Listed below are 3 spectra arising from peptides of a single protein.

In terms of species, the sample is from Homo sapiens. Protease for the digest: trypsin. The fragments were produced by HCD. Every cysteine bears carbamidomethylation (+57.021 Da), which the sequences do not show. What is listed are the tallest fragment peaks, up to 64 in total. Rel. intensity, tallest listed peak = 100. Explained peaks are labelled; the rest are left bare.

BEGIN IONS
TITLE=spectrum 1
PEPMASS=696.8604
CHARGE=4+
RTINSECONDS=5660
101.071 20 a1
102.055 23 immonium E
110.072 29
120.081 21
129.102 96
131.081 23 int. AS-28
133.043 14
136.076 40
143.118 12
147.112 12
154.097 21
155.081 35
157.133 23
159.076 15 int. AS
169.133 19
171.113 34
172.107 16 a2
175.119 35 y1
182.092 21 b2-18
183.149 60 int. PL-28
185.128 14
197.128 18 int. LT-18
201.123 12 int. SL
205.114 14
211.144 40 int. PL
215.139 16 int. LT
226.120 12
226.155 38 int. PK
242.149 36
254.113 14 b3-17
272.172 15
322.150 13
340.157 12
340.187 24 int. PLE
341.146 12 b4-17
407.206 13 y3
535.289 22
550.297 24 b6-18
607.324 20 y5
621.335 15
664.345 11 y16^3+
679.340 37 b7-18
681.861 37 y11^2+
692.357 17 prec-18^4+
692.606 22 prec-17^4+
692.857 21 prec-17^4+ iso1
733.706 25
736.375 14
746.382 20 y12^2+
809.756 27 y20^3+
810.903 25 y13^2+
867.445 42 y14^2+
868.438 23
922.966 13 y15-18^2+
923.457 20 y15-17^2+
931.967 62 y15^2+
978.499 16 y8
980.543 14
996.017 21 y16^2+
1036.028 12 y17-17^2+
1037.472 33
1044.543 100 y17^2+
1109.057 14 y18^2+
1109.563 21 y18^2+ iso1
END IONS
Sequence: QAASPLEPKELEELRDKNESLTMR
How sure: confident, 99%
Next best: none

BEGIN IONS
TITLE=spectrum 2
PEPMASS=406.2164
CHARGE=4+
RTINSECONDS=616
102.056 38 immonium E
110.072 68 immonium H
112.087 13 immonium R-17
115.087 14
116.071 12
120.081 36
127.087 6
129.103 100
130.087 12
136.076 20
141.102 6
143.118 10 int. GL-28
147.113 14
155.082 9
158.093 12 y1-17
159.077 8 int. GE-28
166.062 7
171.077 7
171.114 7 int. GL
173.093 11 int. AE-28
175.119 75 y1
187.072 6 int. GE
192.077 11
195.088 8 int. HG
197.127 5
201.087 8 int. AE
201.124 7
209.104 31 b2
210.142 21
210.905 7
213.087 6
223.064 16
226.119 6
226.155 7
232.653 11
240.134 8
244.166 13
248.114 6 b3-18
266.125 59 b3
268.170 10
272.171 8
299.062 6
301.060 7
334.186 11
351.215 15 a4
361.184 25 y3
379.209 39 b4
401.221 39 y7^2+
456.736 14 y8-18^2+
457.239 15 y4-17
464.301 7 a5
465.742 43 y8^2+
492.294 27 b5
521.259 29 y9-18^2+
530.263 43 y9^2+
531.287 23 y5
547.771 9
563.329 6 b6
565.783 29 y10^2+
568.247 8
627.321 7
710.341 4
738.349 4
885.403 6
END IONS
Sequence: AHGLLAEENRGLGER
How sure: confident, 99%
Next best: none

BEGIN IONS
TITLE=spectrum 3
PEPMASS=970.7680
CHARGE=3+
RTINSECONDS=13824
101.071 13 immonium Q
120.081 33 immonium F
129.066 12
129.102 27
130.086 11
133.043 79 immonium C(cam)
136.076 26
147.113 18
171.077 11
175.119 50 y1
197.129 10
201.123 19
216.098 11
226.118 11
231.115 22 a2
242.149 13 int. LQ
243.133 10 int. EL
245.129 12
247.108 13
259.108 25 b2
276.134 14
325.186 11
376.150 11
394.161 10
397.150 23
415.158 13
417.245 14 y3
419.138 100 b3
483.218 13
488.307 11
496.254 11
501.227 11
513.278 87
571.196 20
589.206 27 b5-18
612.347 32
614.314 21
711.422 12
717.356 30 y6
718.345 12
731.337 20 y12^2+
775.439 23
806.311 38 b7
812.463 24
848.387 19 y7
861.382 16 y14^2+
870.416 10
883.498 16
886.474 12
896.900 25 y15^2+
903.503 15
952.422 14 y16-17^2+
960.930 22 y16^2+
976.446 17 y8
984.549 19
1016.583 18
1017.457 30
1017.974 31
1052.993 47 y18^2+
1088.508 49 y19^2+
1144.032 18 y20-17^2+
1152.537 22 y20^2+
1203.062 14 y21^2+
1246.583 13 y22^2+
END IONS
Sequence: (-17.03)-QFCSTQAALQAMEREAEQMGNELER
How sure: confident, 99%
Next best: none

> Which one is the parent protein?
Nuclear mitotic apparatus protein 1 (NUMA1, Q14980).